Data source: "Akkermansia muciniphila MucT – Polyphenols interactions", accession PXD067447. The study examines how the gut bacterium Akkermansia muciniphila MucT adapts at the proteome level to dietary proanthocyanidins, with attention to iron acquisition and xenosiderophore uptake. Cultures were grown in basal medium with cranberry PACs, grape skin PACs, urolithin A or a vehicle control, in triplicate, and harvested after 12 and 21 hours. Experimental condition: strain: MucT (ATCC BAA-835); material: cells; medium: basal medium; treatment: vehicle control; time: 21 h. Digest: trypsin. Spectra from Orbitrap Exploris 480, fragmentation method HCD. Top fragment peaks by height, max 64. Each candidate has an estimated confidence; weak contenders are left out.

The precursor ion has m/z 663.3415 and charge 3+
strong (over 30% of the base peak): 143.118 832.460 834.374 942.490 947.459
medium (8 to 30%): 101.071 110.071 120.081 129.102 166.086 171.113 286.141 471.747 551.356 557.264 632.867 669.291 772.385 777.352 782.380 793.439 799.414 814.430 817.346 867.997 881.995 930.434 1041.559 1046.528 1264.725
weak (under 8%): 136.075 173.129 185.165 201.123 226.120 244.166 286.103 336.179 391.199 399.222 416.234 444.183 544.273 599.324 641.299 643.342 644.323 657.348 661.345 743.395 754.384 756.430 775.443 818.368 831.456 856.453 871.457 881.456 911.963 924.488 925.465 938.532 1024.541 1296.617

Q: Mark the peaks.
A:
y1: 166.09
y3: 391.20
y6: 777.35
y7: 834.37
y8: 947.46
y9: 1046.53
b2: 171.11
b3: 286.14
b4: 399.22
b7: 743.40
b8: 814.43
b9: 942.49
b9 2+: 471.75
b10: 1041.56
b15 2+: 799.41
b17 2+: 911.96
y7-NH3: 817.35
y8-NH3: 930.43
b9-NH3: 925.47
b10-NH3: 1024.54
a2: 143.12
int(PQ): 226.12
int(GDRD): 444.18
immonium Q: 101.07
immonium F: 120.08

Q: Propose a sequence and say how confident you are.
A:
* GIDLKSEAQVIGDRDPQF	99%

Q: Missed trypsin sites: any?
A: 2, located after K5 and R14.

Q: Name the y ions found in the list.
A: y1, y3, y6, y7, y8 and y9.

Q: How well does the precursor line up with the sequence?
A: Theoretical m/z = 663.3410, thus error = +0.8 ppm.